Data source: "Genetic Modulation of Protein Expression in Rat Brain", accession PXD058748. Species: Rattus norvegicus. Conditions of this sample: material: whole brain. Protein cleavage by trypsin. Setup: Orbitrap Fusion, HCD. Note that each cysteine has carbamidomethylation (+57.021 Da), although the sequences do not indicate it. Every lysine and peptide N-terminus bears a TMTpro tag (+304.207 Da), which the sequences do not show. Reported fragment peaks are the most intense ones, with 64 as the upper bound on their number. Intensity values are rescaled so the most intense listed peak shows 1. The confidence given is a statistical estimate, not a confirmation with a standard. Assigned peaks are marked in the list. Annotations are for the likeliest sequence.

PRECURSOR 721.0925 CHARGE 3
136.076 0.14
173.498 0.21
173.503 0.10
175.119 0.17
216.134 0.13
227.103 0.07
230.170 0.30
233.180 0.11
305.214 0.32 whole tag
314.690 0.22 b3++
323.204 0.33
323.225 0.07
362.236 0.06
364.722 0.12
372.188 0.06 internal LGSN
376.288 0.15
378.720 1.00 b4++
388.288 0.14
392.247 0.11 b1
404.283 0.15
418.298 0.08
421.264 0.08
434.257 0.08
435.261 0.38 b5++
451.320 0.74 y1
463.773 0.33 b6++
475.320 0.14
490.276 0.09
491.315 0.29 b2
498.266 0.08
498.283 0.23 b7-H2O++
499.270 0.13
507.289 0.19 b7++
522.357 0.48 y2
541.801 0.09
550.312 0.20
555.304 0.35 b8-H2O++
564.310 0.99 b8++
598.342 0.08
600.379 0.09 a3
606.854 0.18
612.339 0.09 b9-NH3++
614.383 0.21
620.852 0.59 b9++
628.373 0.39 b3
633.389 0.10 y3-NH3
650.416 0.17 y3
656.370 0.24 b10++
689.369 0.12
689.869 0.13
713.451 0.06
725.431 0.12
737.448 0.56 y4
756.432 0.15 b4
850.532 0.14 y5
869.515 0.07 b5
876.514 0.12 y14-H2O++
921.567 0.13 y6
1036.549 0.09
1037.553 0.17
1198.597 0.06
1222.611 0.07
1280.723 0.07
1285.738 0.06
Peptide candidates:
1. SVHQLGSNLAISQAK [almost certain, 99%]
Molecular formula: C82[13C]14H163N23[15N]4O28 | Theoretical neutral mass: 2160.2512 Da | Cleavages seen: 14 of 14 | Stretches of unproven order: none